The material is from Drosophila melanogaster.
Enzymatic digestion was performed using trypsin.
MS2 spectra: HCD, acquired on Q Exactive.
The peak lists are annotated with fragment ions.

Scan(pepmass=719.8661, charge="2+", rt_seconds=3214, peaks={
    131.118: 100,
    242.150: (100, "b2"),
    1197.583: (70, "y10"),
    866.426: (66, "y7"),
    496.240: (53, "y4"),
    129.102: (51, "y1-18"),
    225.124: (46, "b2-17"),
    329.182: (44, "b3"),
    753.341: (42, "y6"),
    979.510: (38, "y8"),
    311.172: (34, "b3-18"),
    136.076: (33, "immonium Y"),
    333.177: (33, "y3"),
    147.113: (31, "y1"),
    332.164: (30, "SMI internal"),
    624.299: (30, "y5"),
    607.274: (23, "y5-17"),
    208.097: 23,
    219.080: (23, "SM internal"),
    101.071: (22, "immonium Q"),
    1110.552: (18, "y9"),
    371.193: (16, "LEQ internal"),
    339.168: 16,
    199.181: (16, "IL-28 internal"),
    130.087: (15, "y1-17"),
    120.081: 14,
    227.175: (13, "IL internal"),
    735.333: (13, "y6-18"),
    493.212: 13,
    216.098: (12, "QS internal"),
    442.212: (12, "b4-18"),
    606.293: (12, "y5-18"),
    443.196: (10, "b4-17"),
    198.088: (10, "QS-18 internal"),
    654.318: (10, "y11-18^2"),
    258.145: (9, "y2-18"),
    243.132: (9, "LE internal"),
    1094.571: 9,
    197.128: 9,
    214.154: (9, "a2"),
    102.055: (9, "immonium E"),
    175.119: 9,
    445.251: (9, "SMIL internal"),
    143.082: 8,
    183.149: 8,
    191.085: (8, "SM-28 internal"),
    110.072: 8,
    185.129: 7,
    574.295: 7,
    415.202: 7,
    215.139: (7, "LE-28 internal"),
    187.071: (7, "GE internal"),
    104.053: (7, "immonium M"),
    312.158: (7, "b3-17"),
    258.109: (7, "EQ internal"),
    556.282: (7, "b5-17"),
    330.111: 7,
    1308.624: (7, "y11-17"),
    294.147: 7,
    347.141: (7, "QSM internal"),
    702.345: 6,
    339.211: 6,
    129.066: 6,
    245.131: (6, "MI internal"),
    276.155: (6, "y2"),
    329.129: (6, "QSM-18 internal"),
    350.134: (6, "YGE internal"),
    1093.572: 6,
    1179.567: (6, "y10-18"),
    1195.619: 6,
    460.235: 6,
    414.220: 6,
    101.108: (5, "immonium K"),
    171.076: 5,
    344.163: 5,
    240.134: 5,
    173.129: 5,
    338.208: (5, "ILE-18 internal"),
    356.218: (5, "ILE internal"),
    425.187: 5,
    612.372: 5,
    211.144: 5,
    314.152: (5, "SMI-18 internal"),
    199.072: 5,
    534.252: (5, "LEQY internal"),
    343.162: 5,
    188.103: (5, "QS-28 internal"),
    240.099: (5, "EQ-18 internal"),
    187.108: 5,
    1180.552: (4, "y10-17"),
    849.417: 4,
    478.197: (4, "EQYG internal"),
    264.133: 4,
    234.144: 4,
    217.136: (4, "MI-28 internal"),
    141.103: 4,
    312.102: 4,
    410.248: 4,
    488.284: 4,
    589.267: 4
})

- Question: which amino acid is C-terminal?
  Lysine, i.e. K.

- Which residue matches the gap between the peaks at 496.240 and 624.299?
  It works out to 128.059, which fits glutamine (Q) (residue mass 128.059).

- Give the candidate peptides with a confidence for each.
  1. LQSMILEQYGEK: 99%

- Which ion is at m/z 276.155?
  The m/z 276.155 peak is y2, meaning the last 2 residues (EK), charge 1+.

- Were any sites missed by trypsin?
  Missed cleavages: none.

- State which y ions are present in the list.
  y1, y2, y3, y4, y5, y6, y7, y8, y9 and y10.

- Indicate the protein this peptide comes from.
  Nuclear pore protein (Nup93-2, Q9VFE7), residues 413 to 424.